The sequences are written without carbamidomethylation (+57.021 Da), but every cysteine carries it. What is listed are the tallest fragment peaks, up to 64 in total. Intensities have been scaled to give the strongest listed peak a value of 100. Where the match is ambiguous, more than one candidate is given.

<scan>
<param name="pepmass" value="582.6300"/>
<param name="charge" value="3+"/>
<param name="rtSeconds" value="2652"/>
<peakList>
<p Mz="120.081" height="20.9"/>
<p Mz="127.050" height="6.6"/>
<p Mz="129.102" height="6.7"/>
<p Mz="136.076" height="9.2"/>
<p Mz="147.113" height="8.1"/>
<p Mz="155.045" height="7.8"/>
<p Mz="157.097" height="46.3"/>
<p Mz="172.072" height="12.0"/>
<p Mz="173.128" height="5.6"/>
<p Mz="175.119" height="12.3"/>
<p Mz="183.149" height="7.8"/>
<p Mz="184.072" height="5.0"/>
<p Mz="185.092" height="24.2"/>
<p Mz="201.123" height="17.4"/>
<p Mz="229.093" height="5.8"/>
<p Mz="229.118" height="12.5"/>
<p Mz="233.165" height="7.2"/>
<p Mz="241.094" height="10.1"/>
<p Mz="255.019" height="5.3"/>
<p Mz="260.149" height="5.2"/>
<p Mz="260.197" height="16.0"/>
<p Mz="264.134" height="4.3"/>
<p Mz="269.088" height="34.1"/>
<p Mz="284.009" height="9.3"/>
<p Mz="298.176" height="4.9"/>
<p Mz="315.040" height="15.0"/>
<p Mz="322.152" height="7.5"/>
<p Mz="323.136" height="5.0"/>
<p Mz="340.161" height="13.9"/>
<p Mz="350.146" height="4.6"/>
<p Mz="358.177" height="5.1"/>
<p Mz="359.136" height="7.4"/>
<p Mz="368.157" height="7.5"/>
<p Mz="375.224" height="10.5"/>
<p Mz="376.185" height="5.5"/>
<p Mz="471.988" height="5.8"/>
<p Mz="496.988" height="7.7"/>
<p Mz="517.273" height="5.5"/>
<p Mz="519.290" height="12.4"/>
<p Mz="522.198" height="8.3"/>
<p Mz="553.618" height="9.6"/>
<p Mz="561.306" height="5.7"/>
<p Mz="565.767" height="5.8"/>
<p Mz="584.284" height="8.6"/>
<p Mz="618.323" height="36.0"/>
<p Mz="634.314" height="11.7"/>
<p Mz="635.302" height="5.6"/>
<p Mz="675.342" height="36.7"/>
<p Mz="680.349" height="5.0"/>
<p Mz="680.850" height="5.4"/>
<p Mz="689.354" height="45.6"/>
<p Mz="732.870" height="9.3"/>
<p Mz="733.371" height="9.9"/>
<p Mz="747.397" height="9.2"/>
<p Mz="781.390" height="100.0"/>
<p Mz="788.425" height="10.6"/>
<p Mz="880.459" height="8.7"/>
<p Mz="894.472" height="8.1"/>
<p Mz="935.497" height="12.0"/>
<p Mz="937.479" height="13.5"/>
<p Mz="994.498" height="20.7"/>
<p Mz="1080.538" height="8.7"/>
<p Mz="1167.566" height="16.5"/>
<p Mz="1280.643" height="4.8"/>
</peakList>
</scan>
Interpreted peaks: 175.119 is y1, 519.290 is y4, 260.149 is y4²⁺, 634.314 is y5, 747.397 is y6, 894.472 is y7, 1080.538 is y9, 1167.566 is y10, 584.284 is y10²⁺, 1280.643 is y11, 689.354 is y12²⁺, 732.870 is y13²⁺, 781.390 is y14²⁺, 553.618 is y15³⁺, 185.092 is b2, 680.349 is y12-H2O²⁺, 680.850 is y12-NH3²⁺, 264.134 is b3-H2O, 561.306 is b6-H2O, 157.097 is a2, 173.128 is internal-LS-CO, 201.123 is internal-LS, 229.118 is internal-LD, 298.176 is internal-SPL, 376.185 is internal-FLD, 120.081 is imm. F, 733.371 is y13²⁺ 13C
Suggested sequence: SPPSPLSGEFLDTKDR
P(correct): 99%
Other contenders: nothing close
Error: +2.9 ppm
Intensity explained: 52%
Backbone bonds with an ion: 12 of 15

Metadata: organism=Homo sapiens. Fragmented using HCD.